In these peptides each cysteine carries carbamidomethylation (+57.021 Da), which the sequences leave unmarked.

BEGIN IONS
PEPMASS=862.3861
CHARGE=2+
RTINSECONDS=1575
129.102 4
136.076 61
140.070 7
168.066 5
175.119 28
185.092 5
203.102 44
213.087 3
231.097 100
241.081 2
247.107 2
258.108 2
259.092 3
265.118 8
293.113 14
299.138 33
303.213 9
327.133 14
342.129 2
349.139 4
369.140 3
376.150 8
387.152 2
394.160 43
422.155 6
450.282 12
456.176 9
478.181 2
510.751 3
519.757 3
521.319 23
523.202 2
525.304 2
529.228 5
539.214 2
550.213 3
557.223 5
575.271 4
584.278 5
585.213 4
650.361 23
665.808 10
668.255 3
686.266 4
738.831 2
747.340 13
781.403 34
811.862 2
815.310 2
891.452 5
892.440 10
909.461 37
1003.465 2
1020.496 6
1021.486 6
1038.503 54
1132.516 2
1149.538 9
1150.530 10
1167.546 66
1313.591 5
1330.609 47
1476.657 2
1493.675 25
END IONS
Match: TEYYEEQMEAFKR
Reliability: 99%
Mods: none
Mass error: +1.0 ppm
Explained intensity: 94%
Bonds covered: 12 of 12
Protein: Complement component C9 (C9, A0A384C7Q7)
Precursor neutral mass: 1722.758 Da
Order not fixed by the main ion series: none
Fragment annotation: b2 at 231.097, y9 at 1167.546, Y immonium at 136.076, y8 at 1038.503, y10 at 1330.609, a2 at 203.102, b3 at 394.160, y7 at 909.461, y6 at 781.403, int(YY-CO) at 299.138, y1 at 175.119, y11 at 1493.675, y4 at 521.319, y5 at 650.361, int(EY) at 293.113, int(YY) at 327.133, y11^2+ at 747.340, y3 at 450.282, y10^2+ at 665.808, y7-NH3 at 892.440, y9-NH3 at 1150.530, y2 at 303.213, y9-H2O at 1149.538, int(EYY) at 456.176, b3-H2O at 376.150, int(EY-CO) at 265.118, y8-H2O at 1020.496, int(YEE) at 422.155, y9^2+ at 584.278, b4 at 557.223, a4 at 529.228, y7-H2O at 891.452, y10-NH3 at 1313.591, y9-H2O^2+ at 575.271, b5 at 686.266, b5-H2O at 668.255, int(EE) at 259.092, int(EEQ-H2O) at 369.140, y8-H2O^2+ at 510.751, b2-H2O at 213.087, y8^2+ at 519.757, int(YEEQ) at 550.213, int(EEQ) at 387.152, y12^2+ at 811.862, y11-NH3^2+ at 738.831, int(EE-H2O) at 241.081, b4-H2O at 539.214, y11-NH3 at 1476.657, b6 at 815.310, int(EQ) at 258.108

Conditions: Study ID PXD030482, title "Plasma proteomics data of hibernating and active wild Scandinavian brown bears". The sample under study is from Ursus arctos arctos. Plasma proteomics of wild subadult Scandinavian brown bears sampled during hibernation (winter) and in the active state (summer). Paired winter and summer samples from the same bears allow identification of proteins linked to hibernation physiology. The protein sample was treated with trypsin for digestion. For these measurements the instrument was Q Exactive HF and fragmentation was done by HCD.